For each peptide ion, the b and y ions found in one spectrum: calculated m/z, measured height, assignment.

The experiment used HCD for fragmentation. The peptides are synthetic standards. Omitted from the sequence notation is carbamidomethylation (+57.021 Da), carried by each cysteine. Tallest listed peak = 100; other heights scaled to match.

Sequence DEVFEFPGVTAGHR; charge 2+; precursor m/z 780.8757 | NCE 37
175.1190	20	y1
245.0768	99	b2
312.1779	2	y2
344.1452	40	b3
349.1906	1	y7++
369.1993	5	y3
397.7170	11	y8++
440.2365	6	y4
471.2512	3	y9++
491.2137	7	b4
541.2841	13	y5
640.3525	3	y6
697.3740	12	y7
794.4268	100	y8
941.4952	30	y9
1070.5377	17	y10
1217.6062	12	y11
1316.6746	1	y12

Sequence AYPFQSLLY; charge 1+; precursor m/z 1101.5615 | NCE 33
235.1077	65	b2
295.1652	31	y2
332.1605	94	b3
479.2289	35	b4
607.2875	50	b5
694.3195	73	b6
807.4036	58	b7
867.4611	100	y7
920.4876	25	b8
1030.5244	8	y8

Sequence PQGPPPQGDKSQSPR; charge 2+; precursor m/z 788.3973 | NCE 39
175.1190	7	y1
226.1186	36	b2
272.1717	12	y2
283.1401	39	b3
359.2037	7	y3
380.1928	16	b4
477.2456	5	b5
487.2623	4	y4
550.2782	38	y10++
574.2944	13	y5
574.2984	13	b6
598.8046	83	y11++
647.3309	26	y12++
675.8417	12	y13++
702.3893	64	y6
817.4163	11	y7
874.4377	27	y8
1002.4963	11	y9
1002.5003	11	b10
1099.5491	84	y10
1196.6018	100	y11
1293.6545	23	y12
1350.6760	37	y13

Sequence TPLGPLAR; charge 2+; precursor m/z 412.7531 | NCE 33
175.1190	9	y1
199.1077	23	b2
228.6501	7	y4++
246.1561	2	y2
312.1918	4	b3
313.7029	1	y6++
359.2401	2	y3
362.2292	37	y7++
369.2133	2	b4
456.2929	22	y4
513.3143	100	y5
626.3984	68	y6
723.4512	10	y7

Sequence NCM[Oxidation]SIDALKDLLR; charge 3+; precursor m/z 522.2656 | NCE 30
175.1190	10	y1
275.0808	17	b2
288.2030	5	y2
322.7081	10	y5++
379.2502	4	y6++
401.2871	12	y3
414.7687	22	y7++
422.1162	2	b3
472.2822	24	y8++
509.1483	2	b4
516.3140	28	y4
528.8242	18	y9++
572.3402	100	y10++
644.4090	22	y5
645.8579	52	y11++
725.8733	15	y12++
737.2593	2	b6
757.4930	7	y6
808.2964	1	b7
828.5302	5	y7
943.5571	12	y8
1056.6411	3	y9
1143.6732	5	y10

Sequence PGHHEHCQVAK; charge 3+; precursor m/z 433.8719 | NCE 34
147.1128	45	y1
155.0815	14	b2
215.1033	4	b4++
218.1499	36	y2
292.1404	22	b3
317.2183	8	y3
348.1541	15	b6++
371.6869	16	y6++
428.1694	18	b7++
429.1993	7	b4
445.2769	7	y4
492.1987	100	b8++
504.7376	37	y8++
541.7328	16	b9++
558.2419	9	b5
573.2671	14	y9++
577.2514	11	b10++
601.7778	39	y10++
605.3076	31	y5
695.3008	11	b6
742.3665	24	y6
855.3315	5	b7
871.4091	13	y7
1008.4680	8	y8

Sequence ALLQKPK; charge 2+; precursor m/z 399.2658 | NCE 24
147.1128	3	y1
185.1284	50	b2
244.1656	12	y2
298.2125	5	b3
307.2052	33	y5++
326.2130	1	b6++
363.7473	23	y6++
372.2605	14	y3
426.2711	2	b4
500.3191	33	y4
554.3661	1	b5
613.4032	100	y5
651.4188	1	b6
726.4872	4	y6

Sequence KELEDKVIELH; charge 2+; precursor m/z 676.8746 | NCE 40
156.0768	100	y1
258.1448	4	b2
269.1608	16	y2
371.2289	4	b3
398.2034	4	y3
500.2715	2	b4
511.2875	4	y4
599.3399	1	b10++
610.3559	2	y5
615.2985	6	b5
743.3934	4	b6
842.4618	2	b7
853.4778	1	y7
955.5459	3	b8
1095.6045	1	y9

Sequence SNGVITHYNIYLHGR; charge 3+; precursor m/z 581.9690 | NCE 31
175.1190	17	y1
185.1033	14	y3++
202.0822	63	b2
232.1404	34	y2
241.6453	4	y4++
259.1037	55	b3
323.1770	12	y5++
358.1721	11	b4
369.1993	71	y3
379.7190	3	y6++
482.2834	81	y4
518.2722	13	y8++
550.2802	4	b10++
586.8016	93	y9++
637.3254	87	y10++
645.3467	100	y5
693.8675	95	y11++
743.4017	27	y12++
758.4308	31	y6
771.9124	96	y13++
785.3940	4	b14++
828.9339	4	y14++
872.4737	70	y7
986.4690	15	b9
1035.5370	89	y8
1099.5531	8	b10
1172.5959	19	y9
1273.6437	11	y10

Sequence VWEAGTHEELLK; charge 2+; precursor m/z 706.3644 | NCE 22
147.1128	25	y1
260.1969	14	y2
286.1550	100	b2
373.2809	9	y3
415.1976	44	b3
486.2347	22	b4
499.2693	14	y9++
502.3235	7	y4
543.2562	5	b5
563.7906	62	y10++
576.7697	6	b10++
631.3661	9	y5
633.3117	2	b11++
644.3038	5	b6
656.8303	82	y11++
768.4250	21	y6
781.3628	5	b7
869.4727	12	y7
910.4053	6	b8
926.4942	54	y8
997.5313	57	y9
1039.4480	9	b9
1126.5739	92	y10
1152.5320	15	b10
1265.6161	25	b11
1312.6532	2	y11

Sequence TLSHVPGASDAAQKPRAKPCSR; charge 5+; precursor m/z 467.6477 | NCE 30
175.1190	4	y1
215.1390	8	b2
260.1208	6	y4++
324.1683	27	y5++
433.5752	18	y11+++
439.2299	25	b4
455.2370	10	b14+++
457.2542	50	y12+++
486.2638	18	y8++
495.5965	29	y13+++
524.6072	49	y14+++
538.2984	20	b5
548.2863	15	y15+++
550.3113	20	y9++
567.2934	67	y16+++
599.6443	100	y17+++
614.3406	33	y10++
632.6671	5	y18+++
649.8591	26	y11++
685.3777	23	y12++
692.3726	6	b7
742.8912	20	y13++
786.4072	18	y14++
821.9257	9	y15++
850.4365	18	y16++
850.4418	18	b9

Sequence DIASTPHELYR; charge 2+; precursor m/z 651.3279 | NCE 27
175.1190	9	y1
229.1183	49	b2
300.1554	26	b3
338.1823	6	y2
359.1876	9	y5++
387.1874	6	b4
407.7140	32	y6++
426.1983	1	b8++
451.2664	7	y3
458.2378	7	y7++
488.2351	2	b5
501.7538	14	y8++
537.2723	47	y9++
580.3090	7	y4
593.8144	9	y10++
717.3679	8	y5
722.3468	2	b7
814.4206	100	y6
851.3893	3	b8
915.4683	17	y7
964.4734	3	b9
1002.5003	32	y8
1073.5375	38	y9
1127.5367	1	b10

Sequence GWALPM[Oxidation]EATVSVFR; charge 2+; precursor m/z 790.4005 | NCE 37
175.1190	17	y1
244.1080	100	b2
315.1452	62	b3
322.1874	7	y2
428.2292	2	b4
508.2878	13	y4
576.7896	15	y10++
607.3562	10	y5
708.4039	12	y6
779.4410	22	y7
908.4836	24	y8
1055.5190	6	y9
1152.5718	17	y10

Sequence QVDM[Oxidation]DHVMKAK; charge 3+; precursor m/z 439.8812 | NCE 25
147.1128	6	y1
218.1499	6	y2
228.1343	3	b2
239.1463	1	y4++
288.6805	1	y5++
346.2449	3	y3
357.2100	8	y6++
371.6449	1	b6++
414.7234	10	y7++
477.2854	13	y4
488.2411	19	y8++
545.7546	100	y9++
550.7468	4	b9++
576.3538	8	y5
586.2654	10	b10++
595.2888	11	y10++
713.4127	2	y6
828.4396	2	y7